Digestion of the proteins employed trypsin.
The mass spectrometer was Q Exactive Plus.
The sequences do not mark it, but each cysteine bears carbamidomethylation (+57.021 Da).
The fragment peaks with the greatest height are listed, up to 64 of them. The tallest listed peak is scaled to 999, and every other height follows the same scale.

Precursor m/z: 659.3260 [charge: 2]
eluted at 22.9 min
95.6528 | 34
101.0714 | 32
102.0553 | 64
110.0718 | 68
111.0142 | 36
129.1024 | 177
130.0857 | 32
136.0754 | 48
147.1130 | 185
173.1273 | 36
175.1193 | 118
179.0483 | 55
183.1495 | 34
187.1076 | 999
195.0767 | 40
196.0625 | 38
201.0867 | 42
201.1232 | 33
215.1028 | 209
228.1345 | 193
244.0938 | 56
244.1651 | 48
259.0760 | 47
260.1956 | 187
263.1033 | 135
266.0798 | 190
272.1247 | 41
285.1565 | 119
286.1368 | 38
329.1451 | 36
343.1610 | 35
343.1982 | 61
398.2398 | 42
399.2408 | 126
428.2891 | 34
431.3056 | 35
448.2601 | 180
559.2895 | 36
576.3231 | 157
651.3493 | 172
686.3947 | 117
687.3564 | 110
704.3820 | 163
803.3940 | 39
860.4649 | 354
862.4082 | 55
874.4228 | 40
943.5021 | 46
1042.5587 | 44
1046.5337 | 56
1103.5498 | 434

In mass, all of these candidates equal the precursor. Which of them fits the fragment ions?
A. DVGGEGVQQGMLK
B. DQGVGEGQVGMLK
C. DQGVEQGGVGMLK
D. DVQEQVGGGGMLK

(A)
Count the b and y ions that match: 11 for A, 4 for B, 4 for C and 6 for D.

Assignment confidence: confident
Fragment annotation: 187.1076 [a2] | 1103.5498 [y11] | 860.4649 [y8] | 215.1028 [b2] | 228.1345 [int VQ] | 260.1956 [y2] | 147.1130 [y1] | 448.2601 [y4] | 129.1024 [y1-H2O] | 704.3820 [y6] | 576.3231 [y5] | 285.1565 [int GVQ] | 687.3564 [y6-NH3] | 102.0553 [imm E] | 1046.5337 [y10] | 244.0938 [int GGE] | 272.1247 [b3] | 329.1451 [b4] | 559.2895 [y5-NH3] | 343.1610 [int VGGE] | 130.0857 [y1-NH3] | 101.0714 [imm Q]